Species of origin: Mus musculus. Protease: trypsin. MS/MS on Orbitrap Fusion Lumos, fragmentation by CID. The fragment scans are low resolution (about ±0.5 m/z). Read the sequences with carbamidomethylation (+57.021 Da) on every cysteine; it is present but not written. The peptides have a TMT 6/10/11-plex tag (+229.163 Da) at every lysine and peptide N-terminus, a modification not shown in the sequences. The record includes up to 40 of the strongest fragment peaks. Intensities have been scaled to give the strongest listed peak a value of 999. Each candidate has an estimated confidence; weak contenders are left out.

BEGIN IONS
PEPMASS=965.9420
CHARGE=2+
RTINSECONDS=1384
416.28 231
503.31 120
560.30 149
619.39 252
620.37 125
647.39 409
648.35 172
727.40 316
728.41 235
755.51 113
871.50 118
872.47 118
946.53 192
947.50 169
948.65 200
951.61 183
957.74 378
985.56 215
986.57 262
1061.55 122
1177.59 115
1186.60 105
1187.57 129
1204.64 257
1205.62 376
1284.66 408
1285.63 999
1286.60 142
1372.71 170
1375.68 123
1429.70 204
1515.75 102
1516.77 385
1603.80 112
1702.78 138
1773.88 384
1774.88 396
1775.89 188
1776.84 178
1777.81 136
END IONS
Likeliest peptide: GESGSP(+15.99)GENGSP(+15.99)GPMGPR
Certainty: 25%
Also possible: GESGSP(+15.99)GENGSPGPM(+15.99)GPR [10%]
Measured neutral mass: 1929.869 Da
Marked peaks, assuming the first:
647.39 b5
1284.66 y13
727.40 y7
1204.64 b11
619.39 a5
416.28 b2
985.56 y10
946.53 b8
648.35 b5 isotope
560.30 b4
1187.57 b11-NH3
503.31 b3
871.50 y9
1186.60 b11-H2O
1515.75 y16